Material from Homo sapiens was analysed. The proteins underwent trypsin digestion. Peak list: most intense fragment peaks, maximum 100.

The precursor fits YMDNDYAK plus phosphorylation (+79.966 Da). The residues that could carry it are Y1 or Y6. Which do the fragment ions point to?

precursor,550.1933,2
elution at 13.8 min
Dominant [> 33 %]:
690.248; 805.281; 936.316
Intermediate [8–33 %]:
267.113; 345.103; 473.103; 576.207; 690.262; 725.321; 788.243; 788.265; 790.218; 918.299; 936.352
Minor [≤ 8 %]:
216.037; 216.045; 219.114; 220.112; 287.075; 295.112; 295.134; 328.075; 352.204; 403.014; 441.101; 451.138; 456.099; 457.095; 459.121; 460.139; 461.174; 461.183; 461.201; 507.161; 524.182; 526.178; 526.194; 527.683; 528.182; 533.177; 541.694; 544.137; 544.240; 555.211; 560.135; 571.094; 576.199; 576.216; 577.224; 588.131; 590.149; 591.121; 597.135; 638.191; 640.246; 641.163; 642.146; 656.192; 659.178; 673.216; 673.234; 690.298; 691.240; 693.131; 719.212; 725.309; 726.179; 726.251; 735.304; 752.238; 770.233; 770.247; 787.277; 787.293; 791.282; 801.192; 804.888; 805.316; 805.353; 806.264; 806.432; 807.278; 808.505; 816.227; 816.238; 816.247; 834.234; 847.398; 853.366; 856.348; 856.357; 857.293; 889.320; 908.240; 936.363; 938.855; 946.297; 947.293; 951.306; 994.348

Assigned site Y6: YMDNDY[Phospho]AK. y5 at 690.248, y6 at 805.281 and y7 at 936.316: consistent with Y6, not with Y1.

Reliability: very high, 99%
Assigned peaks:
y6: 805.281
y5: 690.248
y7: 936.316
a2: 267.113
y4: 576.207
y6-NH3: 788.243
internal-DND: 345.103
y7-H2O: 918.299
b2: 295.112
y6-H2O: 787.277
b4: 524.182
internal-DNDY[Phospho]: 588.131
b4-NH3: 507.161
y3: 461.183
y5-NH3: 673.216